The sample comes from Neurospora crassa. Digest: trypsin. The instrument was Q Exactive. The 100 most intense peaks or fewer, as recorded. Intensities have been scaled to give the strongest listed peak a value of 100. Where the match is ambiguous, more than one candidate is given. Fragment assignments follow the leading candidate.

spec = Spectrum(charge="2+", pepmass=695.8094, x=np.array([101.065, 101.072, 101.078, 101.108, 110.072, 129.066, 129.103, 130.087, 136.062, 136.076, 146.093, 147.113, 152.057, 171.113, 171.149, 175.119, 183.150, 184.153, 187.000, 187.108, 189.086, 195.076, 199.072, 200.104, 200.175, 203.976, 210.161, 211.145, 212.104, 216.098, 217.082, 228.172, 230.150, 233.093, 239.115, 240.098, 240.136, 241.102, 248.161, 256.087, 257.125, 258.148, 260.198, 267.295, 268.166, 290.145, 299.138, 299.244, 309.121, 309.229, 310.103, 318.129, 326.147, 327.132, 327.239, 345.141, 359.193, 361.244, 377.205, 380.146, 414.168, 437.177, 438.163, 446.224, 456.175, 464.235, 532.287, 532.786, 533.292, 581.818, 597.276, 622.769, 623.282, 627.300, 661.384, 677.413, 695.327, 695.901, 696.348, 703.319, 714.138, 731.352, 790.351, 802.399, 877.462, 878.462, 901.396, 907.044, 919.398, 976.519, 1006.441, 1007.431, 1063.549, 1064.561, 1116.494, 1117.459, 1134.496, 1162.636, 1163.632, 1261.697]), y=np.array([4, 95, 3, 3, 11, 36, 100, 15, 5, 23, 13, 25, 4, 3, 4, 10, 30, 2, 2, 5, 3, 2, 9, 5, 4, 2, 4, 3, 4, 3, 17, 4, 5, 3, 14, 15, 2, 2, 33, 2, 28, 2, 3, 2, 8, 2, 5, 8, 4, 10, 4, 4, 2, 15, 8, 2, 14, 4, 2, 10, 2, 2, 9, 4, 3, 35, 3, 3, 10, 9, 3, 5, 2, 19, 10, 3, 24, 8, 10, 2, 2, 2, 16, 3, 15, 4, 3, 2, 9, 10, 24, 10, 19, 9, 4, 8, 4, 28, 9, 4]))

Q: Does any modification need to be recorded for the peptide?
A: No, none.

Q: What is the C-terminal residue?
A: K (lysine).

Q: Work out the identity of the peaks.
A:
m/z 147.113: y1 +K
m/z 248.161: y2 +T
m/z 377.205: y3 +E
m/z 464.235: y4 +S
m/z 627.300: y5 +Y
m/z 919.398: y7 +EY
m/z 1006.441: y8 +S
m/z 1134.496: y9 +Q
m/z 129.066: b2 +GA
m/z 257.125: b3 +Q
m/z 129.103: y1-H2O
m/z 130.087: y1-NH3
m/z 230.150: y2-H2O
m/z 359.193: y3-H2O
m/z 446.224: y4-H2O
m/z 901.396: y7-H2O
m/z 1116.494: y9-H2O
m/z 239.115: b3-H2O
m/z 240.098: b3-NH3
m/z 101.072: a2
m/z 189.086: internal-SE-CO
m/z 199.072: internal-SE-H2O
m/z 200.104: internal-AQ
m/z 216.098: internal-QS
m/z 217.082: internal-SE
m/z 299.138: internal-YY-CO
m/z 318.129: internal-SET
m/z 327.132: internal-YY
m/z 345.141: internal-QSE
m/z 380.146: internal-SEY
m/z 414.168: internal-YYS
m/z 438.163: internal-EYY-H2O
m/z 456.175: internal-EYY
m/z 101.108: immonium K
m/z 136.076: immonium Y
m/z 241.102: b3-NH3 M+1

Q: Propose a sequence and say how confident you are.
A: GAQQSEYYSETK
Probability: 0.99

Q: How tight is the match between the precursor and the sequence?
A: The calculated value is m/z 695.8097, and the resulting error is -0.4 ppm.

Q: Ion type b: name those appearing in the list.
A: b2 and b3.

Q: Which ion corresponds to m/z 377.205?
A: m/z 377.205 represents y3, namely the last 3 residues (ETK), charge 1+.

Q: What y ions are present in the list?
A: y1, y2, y3, y4, y5, y7, y8 and y9.